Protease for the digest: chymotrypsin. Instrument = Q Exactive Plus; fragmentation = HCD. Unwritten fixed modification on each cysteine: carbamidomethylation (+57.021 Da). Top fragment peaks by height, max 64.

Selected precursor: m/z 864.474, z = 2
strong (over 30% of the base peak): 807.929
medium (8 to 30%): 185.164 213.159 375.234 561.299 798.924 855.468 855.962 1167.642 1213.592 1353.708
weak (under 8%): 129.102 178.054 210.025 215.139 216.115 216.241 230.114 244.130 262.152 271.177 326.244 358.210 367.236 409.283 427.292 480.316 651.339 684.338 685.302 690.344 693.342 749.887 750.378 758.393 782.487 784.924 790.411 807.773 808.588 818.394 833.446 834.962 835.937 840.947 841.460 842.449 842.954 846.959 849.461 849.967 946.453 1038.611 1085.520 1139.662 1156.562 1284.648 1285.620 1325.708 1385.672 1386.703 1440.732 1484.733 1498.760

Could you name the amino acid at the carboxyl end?
Leucine or isoleucine (L/I).

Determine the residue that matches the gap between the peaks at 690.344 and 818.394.
The gap is 128.050, which matches glutamine (Q), residue mass 128.059.

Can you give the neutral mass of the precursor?
From (m/z − 1.00728) × 2 we get 1726.933 Da.

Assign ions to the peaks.
y3 +SRL = 375.234, y5 +GE = 561.299, y6 +E = 690.344, y7 +Q = 818.394, y8 +Q = 946.453, y12++ = 651.339, y14++ +IT = 758.393, b2 +VI = 213.159, b3 +I = 326.244, b4 +T = 427.292, b8 = 782.487, b10 +QQ = 1038.611, b11 +E = 1167.642, b13 +GE = 1353.708, b14 +S = 1440.732, b15++ +R = 798.924, y2-NH3 = 271.177, y3-NH3 = 358.210, y9-NH3 = 1085.520, y10-NH3 = 1156.562, y11-NH3 = 1213.592, y12-NH3 = 1284.648, y13-NH3 = 1385.672, y13-NH3++ = 693.342, y14-NH3 = 1498.760, y14-NH3++ = 749.887, b4-H2O = 409.283, b5-H2O = 480.316, b15-NH3++ = 790.411, a2 = 185.164, a13 = 1325.708, p-H2O++ = 855.468, p-NH3++ = 855.962, IT internal = 215.139, TAG internal = 230.114

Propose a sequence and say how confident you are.
VIITAGARQQEGESRL - near certain, 99%

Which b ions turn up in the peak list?
b2, b3, b4, b8, b10, b11, b13, b14 and b15.